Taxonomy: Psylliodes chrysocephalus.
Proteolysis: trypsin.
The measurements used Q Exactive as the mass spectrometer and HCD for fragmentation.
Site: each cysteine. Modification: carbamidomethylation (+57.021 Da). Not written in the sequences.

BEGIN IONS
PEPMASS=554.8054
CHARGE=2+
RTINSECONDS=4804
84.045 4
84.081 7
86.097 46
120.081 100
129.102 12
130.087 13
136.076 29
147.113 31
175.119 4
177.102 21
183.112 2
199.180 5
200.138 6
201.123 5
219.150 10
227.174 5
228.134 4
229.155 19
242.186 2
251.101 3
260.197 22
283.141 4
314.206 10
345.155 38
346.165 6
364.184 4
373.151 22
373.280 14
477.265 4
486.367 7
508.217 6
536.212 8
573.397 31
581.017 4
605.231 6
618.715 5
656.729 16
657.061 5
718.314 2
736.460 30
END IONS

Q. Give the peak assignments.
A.
147.113: y1
260.197: y2
373.280: y3
486.367: y4
573.397: y5
736.460: y6
373.151: b4
536.212: b5
129.102: y1-H2O
130.087: y1-NH3
242.186: y2-H2O
605.231: b6-H2O
718.314: b7-H2O
84.045: a1
345.155: a4
508.217: a5
183.112: internal SI-H2O
199.180: internal IL-CO
201.123: internal SI
227.174: internal IL
251.101: internal YS
314.206: internal SIL
364.184: internal YSI
84.081: imm K-NH3
86.097: imm L/I
120.081: imm F
136.076: imm Y

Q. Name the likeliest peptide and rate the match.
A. [-17.0265]-QGGFYSILLK (confidence 99%)

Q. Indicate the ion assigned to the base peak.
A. Ion: imm F. m/z: 120.081. Corresponds to the immonium ion of phenylalanine.

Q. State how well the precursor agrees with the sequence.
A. The theoretical m/z is 554.8055, which gives an error of -0.2 ppm.

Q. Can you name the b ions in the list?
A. b4 and b5.

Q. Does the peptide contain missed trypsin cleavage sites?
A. Zero missed sites.